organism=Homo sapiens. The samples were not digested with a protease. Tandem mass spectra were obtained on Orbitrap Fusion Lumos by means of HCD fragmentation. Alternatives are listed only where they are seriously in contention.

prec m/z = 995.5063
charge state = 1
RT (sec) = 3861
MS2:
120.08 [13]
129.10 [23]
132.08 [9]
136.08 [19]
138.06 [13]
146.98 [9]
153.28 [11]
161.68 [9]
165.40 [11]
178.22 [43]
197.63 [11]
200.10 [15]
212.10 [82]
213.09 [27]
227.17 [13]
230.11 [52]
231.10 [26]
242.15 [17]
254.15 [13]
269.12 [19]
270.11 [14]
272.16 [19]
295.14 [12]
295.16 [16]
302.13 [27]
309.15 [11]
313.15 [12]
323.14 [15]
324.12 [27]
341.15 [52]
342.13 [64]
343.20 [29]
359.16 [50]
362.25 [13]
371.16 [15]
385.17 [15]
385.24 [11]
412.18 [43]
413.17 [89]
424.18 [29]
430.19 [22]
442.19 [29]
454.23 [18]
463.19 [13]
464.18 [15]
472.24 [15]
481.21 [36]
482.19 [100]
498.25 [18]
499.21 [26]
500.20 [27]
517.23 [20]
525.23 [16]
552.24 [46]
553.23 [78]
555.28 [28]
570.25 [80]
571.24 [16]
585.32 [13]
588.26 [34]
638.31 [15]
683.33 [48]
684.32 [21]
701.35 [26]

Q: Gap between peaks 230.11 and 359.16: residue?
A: A gap of 129.05 fits glutamate (E), residue mass 129.04.

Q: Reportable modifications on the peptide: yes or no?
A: No modification to report.

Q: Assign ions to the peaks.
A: y2 +LY (295.16), b2 +QT (230.11), b3 +E (359.16), b4 +A (430.19), b5 +S (517.23), b6 +A (588.26), b7 +L (701.35), b4-H2O (412.18), b4-NH3 (413.17), b5-H2O (499.21), b5-NH3 (500.20), b6-H2O (570.25), b6-NH3 (571.24), b7-H2O (683.33), b7-NH3 (684.32), internal-SAL-H2O (254.15), internal-SAL (272.16), internal-TEA (302.13), internal-ASAL (343.20), internal-SALL (385.24), imm Y (136.08)

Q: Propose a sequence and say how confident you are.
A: QTEASALLY (0.99)

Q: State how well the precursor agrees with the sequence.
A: Error +1.9 ppm vs. calculated m/z 995.5044.